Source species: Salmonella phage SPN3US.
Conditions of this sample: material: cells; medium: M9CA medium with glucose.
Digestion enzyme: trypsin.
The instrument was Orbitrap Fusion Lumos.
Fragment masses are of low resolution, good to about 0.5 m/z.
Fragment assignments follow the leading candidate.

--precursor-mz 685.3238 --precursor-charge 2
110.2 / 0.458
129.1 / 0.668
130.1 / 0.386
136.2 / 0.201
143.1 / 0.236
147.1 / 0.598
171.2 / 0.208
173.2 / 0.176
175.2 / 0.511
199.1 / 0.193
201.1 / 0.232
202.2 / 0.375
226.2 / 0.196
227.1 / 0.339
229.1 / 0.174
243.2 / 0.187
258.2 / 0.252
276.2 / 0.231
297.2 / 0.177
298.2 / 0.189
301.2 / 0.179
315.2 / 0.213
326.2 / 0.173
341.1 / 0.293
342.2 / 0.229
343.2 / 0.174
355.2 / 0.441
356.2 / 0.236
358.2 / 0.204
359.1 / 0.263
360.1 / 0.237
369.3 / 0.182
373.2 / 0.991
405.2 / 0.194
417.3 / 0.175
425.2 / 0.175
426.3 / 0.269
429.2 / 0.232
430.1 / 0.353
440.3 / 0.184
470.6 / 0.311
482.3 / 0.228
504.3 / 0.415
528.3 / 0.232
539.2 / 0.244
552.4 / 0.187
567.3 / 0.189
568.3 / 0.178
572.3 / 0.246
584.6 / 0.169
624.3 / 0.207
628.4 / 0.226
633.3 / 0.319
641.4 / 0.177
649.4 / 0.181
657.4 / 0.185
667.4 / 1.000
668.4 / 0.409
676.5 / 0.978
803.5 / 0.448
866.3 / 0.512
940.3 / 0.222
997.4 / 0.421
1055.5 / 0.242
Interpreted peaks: 147.1 [y1 +K], 276.2 [y2 +E], 373.2 [y3 +P], 504.3 [y4 +M], 633.3 [y5 +E], 803.5 [y7 +GI], 940.3 [y8 +H], 1055.5 [y9 +D], 528.3 [y9^2], 628.4 [y11^2 +SL], 202.2 [b2 +NS], 315.2 [b3 +L], 430.1 [b4 +D], 567.3 [b5 +H], 624.3 [b6 +G], 866.3 [b8 +IE], 997.4 [b9 +M], 129.1 [y1-18], 258.2 [y2-18], 297.2 [b3-18], 298.2 [b3-17], 539.2 [a5], 676.5 [precursor-18^2], 110.2 [imm. H]
Top hit: NSLDHGIEMPEK
Probability correct: 0.99
Modifications: none; Calculated mass: 1368.6344 Da; Mass error: -1.0 ppm; Explained intensity: 47%; Backbone bonds with an ion: 11 of 11; Stretches of unproven order: none